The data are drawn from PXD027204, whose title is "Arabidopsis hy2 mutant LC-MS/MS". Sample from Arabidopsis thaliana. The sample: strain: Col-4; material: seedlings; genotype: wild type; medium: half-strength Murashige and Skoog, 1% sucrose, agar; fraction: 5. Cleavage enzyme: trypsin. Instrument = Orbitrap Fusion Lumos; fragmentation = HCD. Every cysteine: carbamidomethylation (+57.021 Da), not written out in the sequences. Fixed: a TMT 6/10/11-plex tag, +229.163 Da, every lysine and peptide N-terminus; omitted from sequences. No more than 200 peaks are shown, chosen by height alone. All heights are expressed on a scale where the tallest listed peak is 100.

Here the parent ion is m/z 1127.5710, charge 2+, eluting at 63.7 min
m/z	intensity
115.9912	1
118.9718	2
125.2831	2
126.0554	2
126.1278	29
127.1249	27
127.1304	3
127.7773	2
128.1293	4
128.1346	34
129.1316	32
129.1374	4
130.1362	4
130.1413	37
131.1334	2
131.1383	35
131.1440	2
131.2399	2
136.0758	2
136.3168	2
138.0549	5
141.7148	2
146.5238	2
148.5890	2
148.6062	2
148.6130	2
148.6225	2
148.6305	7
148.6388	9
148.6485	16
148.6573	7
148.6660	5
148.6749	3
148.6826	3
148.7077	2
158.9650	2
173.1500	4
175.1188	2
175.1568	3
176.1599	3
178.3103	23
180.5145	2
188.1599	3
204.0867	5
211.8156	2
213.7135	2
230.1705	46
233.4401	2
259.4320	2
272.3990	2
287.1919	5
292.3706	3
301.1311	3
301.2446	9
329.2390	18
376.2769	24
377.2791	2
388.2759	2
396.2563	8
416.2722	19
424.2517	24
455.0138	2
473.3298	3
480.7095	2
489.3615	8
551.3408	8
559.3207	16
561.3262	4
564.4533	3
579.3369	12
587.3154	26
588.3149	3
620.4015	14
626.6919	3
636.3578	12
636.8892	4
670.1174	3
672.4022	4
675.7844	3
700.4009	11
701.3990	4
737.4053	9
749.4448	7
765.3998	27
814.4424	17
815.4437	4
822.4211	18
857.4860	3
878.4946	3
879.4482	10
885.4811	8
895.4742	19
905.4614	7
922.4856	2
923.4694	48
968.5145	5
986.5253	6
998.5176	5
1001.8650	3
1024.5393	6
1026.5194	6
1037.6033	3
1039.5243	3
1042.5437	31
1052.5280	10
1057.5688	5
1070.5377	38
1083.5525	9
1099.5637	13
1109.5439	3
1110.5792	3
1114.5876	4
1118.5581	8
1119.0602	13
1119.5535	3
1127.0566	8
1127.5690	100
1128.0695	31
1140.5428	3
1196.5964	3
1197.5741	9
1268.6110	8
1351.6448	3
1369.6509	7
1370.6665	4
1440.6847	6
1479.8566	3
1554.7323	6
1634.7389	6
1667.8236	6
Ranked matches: no peptide assigned